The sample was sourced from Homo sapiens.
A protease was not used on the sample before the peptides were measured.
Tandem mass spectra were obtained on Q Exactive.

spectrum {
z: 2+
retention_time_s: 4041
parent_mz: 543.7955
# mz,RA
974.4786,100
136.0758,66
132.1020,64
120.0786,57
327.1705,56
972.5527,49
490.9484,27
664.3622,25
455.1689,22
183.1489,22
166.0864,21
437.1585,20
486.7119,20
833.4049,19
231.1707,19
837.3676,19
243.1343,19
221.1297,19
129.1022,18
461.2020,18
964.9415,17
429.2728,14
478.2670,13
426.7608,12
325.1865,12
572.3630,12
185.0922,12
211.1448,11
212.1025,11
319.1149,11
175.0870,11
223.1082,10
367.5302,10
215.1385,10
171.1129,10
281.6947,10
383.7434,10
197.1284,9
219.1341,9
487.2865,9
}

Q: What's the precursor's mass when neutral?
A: From (m/z − 1.00728) × 2 we get 1085.576 Da.

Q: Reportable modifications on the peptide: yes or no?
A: No modifications to list.

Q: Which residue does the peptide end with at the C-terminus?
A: That is leucine or isoleucine (L/I).

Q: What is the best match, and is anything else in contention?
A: NPLPIEYQL (almost certain)

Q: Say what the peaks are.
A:
y1	132.1020
immonium Y	136.0758
b2	212.1025
y2-NH3	243.1343
b3	325.1865
b6	664.3622
y8	972.5527